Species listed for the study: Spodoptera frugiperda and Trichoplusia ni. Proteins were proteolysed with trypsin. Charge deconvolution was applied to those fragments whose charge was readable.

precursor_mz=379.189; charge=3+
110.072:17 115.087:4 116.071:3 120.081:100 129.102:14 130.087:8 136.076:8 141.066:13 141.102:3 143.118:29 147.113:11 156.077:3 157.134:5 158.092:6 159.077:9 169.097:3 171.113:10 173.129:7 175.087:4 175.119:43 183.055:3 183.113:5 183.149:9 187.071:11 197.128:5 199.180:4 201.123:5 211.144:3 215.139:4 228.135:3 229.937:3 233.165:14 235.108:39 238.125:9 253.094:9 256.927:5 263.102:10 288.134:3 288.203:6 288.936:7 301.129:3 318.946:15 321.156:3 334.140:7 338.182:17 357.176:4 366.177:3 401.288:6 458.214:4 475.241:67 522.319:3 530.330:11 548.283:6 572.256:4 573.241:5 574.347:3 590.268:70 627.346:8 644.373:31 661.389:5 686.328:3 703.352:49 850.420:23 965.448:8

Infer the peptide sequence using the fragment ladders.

Precursor m/z 379.189, charge 3+, neutral mass 1134.545 Da.

Reading from the C-terminal end, the y series starts at water plus a proton (19.018):
y1 175.119: +156.101 = R
y2 338.182: +163.063 = Y
y3 475.241: +137.059 = H
y4 590.268: +115.027 = D
y5 703.352: +113.084 = L/I
y6 850.420: +147.068 = F
y7 965.448: +115.028 = D
From the last y ion to the whole peptide (MH+): 170.10 = a gap (could be A + V, or G + L/I, in either order)

The steps fix <170.10>DFLDHYR, where a mass stands for residues that they leave open. Leu and Ile weigh the same, so both are written L.

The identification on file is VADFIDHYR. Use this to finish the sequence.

170.10 = VA (calculated 170.106)
Calculated mass 1134.546 Da; observed 1134.545 Da.

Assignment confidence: 99%
Labelled peaks: 175.119 y1, 338.182 y2, 475.241 y3, 238.125 y3++, 590.268 y4, 703.352 y5, 850.420 y6, 965.448 y7, 171.113 b2, 158.092 y1-NH3, 321.156 y2-NH3, 458.214 y3-NH3, 572.256 y4-H2O, 573.241 y4-NH3, 686.328 y5-NH3, 143.118 a2, 159.077 int(AD-CO), 187.071 int(AD), 235.108 int(DF-CO), 253.094 int(DH), 263.102 int(DF), 301.129 int(HY), 334.140 int(ADF), 366.177 int(IDH), 110.072 imm H, 120.081 imm F, 136.076 imm Y